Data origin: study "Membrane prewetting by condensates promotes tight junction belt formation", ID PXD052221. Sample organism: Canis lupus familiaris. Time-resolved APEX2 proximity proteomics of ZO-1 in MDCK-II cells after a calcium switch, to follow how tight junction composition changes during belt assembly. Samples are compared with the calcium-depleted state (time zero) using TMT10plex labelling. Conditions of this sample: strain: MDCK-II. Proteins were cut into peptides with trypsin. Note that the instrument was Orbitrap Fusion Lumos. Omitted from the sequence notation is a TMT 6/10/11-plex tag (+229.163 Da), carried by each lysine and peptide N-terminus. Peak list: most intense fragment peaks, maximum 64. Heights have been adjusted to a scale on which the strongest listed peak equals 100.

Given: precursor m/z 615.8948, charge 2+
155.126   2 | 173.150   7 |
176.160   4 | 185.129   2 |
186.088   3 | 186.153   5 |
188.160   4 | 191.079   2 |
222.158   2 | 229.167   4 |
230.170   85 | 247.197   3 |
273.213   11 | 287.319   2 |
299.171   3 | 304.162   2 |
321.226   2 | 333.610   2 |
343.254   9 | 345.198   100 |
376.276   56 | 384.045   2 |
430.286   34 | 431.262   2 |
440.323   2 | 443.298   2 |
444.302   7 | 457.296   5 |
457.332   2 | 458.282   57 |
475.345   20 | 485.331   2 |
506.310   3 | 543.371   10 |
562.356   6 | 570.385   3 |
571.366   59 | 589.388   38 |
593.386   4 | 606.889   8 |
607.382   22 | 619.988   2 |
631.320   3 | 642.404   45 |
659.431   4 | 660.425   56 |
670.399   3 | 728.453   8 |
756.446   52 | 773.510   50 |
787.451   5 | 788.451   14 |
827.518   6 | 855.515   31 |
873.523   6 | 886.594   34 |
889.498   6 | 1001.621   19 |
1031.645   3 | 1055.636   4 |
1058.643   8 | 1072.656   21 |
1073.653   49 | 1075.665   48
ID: DILANVK
Probability correct: 0.99
Other contenders: none in contention
Mods: only the fixed ones; Monoisotopic mass: 1229.7749 Da; Precursor mass error: +0.1 ppm; Intensity explained: 73%; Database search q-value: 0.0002; Residues whose order the peaks leave open: none
Matched peaks: y_1 = 376.28 | y_2 = 475.35 | y_3 = 589.39 | y_4 = 660.43 | y_5 = 773.51 | y_6 = 886.59 | b_1 = 345.20 | b_2 = 458.28 | b_3 = 571.37 | b_4 = 642.40 | b_5 = 756.45 | b_6 = 855.52 | y_2-H2O = 457.33 | a_2 = 430.29 | a_3 = 543.37 | a_5 = 728.45 | a_6 = 827.52 | prec-H2O²⁺ = 606.89 | prec-NH3²⁺ = 607.38 | internal LA = 185.13 | internal AN = 186.09 | internal LAN = 299.17 | intact tag = 230.17